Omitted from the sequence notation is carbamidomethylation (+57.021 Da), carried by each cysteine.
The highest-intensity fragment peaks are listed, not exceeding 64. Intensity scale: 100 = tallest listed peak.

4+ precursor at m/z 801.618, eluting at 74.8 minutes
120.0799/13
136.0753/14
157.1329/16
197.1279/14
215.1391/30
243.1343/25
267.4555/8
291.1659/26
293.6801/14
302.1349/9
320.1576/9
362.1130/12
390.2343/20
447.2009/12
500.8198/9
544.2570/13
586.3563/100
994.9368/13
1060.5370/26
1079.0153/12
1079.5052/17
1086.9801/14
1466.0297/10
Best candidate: LESDVSAQM(ox)EYCRTPCTVSCNIPVVSGK
Confidence: low
Neutral mass: 3202.443 Da
Peak labels: {"y6": 586.36, "a2": 215.14, "y3": 291.17, "y10": 1060.54, "b2": 243.13, "y4": 390.23, "internal PV": 197.13, "y6++": 293.68, "Imm-Y": 136.08, "b5": 544.26, "internal SCN": 362.11, "internal SDV": 302.13}

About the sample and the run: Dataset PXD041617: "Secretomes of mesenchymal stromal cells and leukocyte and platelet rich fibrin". The sample was obtained from Homo sapiens. Proteins were digested with trypsin. Instrument = LTQ Orbitrap Elite; fragmentation = HCD.